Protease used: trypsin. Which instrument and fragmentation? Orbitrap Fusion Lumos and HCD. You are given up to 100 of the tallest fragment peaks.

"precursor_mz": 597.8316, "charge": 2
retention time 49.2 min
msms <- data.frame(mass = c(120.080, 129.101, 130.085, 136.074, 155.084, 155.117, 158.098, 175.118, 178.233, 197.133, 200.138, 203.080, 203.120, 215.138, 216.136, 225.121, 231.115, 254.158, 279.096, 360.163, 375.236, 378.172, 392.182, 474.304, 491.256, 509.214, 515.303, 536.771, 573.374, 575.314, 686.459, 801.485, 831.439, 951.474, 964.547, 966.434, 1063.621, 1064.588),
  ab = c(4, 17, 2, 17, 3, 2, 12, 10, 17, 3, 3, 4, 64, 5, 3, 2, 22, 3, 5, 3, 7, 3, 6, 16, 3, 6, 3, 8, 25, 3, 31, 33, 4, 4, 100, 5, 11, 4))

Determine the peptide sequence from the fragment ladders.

The precursor is at m/z 597.8316, its charge is 2+, and its neutral mass is 1193.649 Da.

y series | from C-terminus | start H2O + H+ (19.018):
y1 175.118: +156.100 = R
y3 375.236: +200.118 = perhaps L/I + S, or T + V (order unknown)
y4 474.304: +99.068 = V
y5 573.374: +99.070 = V
y6 686.459: +113.085 = L/I
y7 801.485: +115.026 = D
y8 964.547: +163.062 = Y
y9 1063.621: +99.074 = V
Step from the last y ion to MH+: 131.03 = M

b ions, from the N-terminus, starting at a proton (1.007):
b2 231.115: +230.108 = perhaps E + T, or M + V (order unknown)
b4 509.214: +278.099 = perhaps D + Y, or F + M (order unknown)

These steps get as far as MVYDLVV[200.118 Da]R, leaving the gaps open. Read L as L or I.

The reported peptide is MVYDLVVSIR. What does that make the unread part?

Gap 200.118 -> SI (200.116)
Whole peptide: calculated 1193.648 Da, measured 1193.649.

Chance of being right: 0.99
Matched peaks: 175.118 y_1, 375.236 y_3, 474.304 y_4, 573.374 y_5, 686.459 y_6, 801.485 y_7, 964.547 y_8, 1063.621 y_9, 231.115 b_2, 509.214 b_4, 203.120 a_2, 279.096 internal YD, 392.182 internal YDL, 136.074 imm(Y)